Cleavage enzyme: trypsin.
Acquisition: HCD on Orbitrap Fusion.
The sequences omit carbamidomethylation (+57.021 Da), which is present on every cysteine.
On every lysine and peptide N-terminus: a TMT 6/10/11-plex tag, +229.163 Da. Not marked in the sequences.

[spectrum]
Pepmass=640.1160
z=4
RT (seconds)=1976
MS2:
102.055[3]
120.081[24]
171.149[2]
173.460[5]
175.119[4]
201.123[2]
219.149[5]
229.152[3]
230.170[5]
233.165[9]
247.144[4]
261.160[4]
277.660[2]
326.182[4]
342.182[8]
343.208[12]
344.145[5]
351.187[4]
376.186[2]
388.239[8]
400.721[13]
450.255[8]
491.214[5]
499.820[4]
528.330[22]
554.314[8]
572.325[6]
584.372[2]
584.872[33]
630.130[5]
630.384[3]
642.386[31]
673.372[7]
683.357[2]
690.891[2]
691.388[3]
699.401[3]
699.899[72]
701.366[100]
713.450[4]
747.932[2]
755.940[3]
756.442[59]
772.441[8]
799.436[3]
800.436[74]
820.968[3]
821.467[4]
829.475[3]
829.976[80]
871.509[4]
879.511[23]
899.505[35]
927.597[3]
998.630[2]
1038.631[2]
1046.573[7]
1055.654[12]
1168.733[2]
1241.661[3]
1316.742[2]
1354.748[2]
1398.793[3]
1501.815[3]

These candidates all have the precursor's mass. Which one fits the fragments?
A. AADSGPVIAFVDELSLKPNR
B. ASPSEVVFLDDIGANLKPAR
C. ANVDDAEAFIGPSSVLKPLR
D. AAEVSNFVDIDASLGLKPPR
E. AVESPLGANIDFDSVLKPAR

Result: B, ASPSEVVFLDDIGANLKPAR. The b and y ion matches total 1 for A, 21 for B, 1 for C, 3 for D and 2 for E.

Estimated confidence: 0.99
Annotation:
ion	m/z
imm(E)	102.06
imm(F)	120.08
y1	175.12
int. VF-CO	219.15
intact tag	230.17
int. FL-CO	233.17
int. VF	247.14
int. FL	261.16
y3-NH3	326.18
y3	343.21
int. LDD	344.15
int. FLD	376.19
b2	388.24
int. FLDD	491.21
y7²⁺	499.82
y8²⁺	528.33
b4-H2O	554.31
b4	572.33
y9²⁺	584.87
y10²⁺	642.39
a5	673.37
b5-H2O	683.36
y11-H2O²⁺	690.89
y11-NH3²⁺	691.39
y11²⁺	699.90
b5	701.37
y12-NH3²⁺	747.93
y12²⁺	756.44
a6	772.44
b6	800.44
y13-H2O²⁺	820.97
y13-NH3²⁺	821.47
y13²⁺	829.98
a7	871.51
y14²⁺	879.51
b7	899.51
y6	927.60
y7	998.63
y8-NH3	1038.63
b8	1046.57
y8	1055.65
y9	1168.73
y11	1398.79